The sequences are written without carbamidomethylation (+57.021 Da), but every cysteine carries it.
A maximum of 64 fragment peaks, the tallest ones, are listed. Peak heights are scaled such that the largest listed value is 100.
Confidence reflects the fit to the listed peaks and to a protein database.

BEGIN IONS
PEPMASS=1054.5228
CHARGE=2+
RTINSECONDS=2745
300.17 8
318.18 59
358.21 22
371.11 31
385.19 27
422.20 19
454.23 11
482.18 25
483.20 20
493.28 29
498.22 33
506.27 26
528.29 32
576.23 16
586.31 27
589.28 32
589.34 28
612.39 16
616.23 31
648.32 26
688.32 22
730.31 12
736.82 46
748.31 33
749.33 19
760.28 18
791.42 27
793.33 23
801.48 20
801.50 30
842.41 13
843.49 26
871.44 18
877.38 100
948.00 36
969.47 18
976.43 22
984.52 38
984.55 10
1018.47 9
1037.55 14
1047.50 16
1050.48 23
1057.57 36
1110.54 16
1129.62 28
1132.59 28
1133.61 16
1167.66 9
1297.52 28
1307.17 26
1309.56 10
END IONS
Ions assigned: y8 (801.48); y11 (1132.59); b7 (748.31); b8 (877.38); b9 (976.43); b5-H2O (498.22); b7-H2O (730.31)
Match: VTDEATMEVAEMVLSGAINK
Probability correct: 0.60

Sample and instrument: Sample origin: Caulobacter vibrioides NA1000. Sample conditions: strain: NA1000; material: whole cells. Proteolysis was carried out with trypsin. Spectra were acquired on timsTOF Pro.